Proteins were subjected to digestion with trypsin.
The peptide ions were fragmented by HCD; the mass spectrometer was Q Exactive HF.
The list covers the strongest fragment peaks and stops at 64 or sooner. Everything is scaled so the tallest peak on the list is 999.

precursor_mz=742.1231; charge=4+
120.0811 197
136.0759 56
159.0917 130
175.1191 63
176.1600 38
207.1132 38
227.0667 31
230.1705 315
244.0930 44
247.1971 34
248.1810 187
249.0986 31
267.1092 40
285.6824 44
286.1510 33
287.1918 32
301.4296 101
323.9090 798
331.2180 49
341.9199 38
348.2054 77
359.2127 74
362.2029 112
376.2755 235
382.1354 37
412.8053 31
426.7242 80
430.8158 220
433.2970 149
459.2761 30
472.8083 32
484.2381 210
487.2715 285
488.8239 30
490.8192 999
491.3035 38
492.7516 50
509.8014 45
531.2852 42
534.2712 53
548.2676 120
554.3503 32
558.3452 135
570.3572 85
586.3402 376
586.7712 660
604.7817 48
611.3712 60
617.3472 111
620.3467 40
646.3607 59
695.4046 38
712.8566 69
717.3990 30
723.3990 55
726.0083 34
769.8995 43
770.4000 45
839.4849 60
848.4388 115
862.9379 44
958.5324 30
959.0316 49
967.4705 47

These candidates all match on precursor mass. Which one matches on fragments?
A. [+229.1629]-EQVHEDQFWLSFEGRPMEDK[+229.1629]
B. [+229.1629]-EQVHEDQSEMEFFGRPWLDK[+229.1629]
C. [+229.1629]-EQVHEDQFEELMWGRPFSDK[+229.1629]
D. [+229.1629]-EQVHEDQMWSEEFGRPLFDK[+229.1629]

A. Match counts for b and y ions: 15 for A, 12 for B, 11 for C and 11 for D.

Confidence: 99%
What each peak is: {"imm. F": 120.0811, "imm. W": 159.0917, "intact tag": 230.1705, "a1": 331.2180, "b1": 359.2127, "b4(2+)": 362.2029, "y1": 376.2755, "internal HED": 382.1354, "b5(2+)": 426.7242, "a2": 459.2761, "b6(2+)": 484.2381, "b2": 487.2715, "y2": 491.3035, "y7(2+)": 531.2852, "internal FWLS": 534.2712, "b7(2+)": 548.2676, "a3": 558.3452, "b3": 586.3402, "y3": 620.3467, "a4": 695.4046, "y10(2+)": 712.8566, "b4": 723.3990, "y5": 848.4388, "b6": 967.4705}